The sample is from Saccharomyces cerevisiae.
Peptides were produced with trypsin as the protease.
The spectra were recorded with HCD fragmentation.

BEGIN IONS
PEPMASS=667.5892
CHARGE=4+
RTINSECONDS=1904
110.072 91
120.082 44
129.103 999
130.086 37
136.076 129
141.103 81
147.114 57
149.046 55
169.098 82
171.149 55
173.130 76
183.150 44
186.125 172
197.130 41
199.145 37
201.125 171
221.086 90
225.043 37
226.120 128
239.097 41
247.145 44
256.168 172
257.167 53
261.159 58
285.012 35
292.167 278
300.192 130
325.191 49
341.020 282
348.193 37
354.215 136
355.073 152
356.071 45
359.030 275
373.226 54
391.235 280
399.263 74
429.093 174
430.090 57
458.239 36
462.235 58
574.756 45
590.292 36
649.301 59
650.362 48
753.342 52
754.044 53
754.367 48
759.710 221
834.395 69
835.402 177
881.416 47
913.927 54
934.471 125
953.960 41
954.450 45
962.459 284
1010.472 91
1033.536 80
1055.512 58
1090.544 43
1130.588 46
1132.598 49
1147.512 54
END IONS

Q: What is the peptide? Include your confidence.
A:
1) YKVPAGKPLNSFAFHEQYQNSNK - near certain

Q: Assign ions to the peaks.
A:
- 110.072: imm. H
- 120.082: imm. F
- 129.103: y1-H2O
- 130.086: y1-NH3
- 136.076: imm. Y
- 147.114: y1
- 226.120: internal-PAG
- 261.159: y2
- 292.167: b2
- 325.191: internal-PLN
- 348.193: y3
- 354.215: internal-PAGK
- 373.226: b3-H2O
- 391.235: b3
- 462.235: y4
- 590.292: y5
- 753.342: y6
- 759.710: y20³⁺
- 881.416: y7
- 913.927: y15²⁺
- 953.960: y16-NH3²⁺
- 962.459: y16²⁺
- 1010.472: y8
- 1090.544: y19²⁺
- 1147.512: y9

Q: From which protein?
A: Inorganic pyrophosphatase, mitochondrial (PPA2, P28239), residues 229 to 251.

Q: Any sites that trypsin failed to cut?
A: The count is 1, after K2.

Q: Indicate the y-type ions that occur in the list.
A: y1, y2, y3, y4, y5, y6, y7, y8, y9, y15, y16, y19 and y20.

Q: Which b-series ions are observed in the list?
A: b2 and b3.